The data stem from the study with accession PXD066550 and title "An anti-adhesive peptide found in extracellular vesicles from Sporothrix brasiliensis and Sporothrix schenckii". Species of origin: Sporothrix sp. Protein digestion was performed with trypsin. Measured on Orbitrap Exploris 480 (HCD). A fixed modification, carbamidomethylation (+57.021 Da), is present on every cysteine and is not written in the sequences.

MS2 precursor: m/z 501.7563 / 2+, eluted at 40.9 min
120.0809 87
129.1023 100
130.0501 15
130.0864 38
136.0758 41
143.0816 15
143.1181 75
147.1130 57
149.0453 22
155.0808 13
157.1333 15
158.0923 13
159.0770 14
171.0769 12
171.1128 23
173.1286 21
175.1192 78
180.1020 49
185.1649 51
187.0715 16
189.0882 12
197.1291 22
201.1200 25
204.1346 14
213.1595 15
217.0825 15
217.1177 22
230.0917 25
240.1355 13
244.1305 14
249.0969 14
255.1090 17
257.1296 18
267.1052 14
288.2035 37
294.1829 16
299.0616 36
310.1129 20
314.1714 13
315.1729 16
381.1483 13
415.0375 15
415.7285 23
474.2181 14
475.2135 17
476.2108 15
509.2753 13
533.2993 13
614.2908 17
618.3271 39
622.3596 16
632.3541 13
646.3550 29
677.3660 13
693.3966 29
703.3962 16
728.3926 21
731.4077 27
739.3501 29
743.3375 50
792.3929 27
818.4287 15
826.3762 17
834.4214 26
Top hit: [Carbamyl]-EHALSQFK
Posterior probability: 0.85
Could also be: n/a
Chemical formula: C44H67N13O14
Calculated monoisotopic mass: 1001.4930 Da
Error: +5.0 ppm
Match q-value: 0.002
Measured neutral mass: 1001.498 Da
Residues whose order the peaks leave open: S5-Q6
Peaks accounted for: 129.1023 y1-H2O, 120.0809 Imm-F, 147.1130 y1, 130.0864 y1-NH3, 693.3966 y6, 415.7285 y7++, 310.1129 b2, 622.3596 y5, 294.1829 y2, 381.1483 b3, 509.2753 y4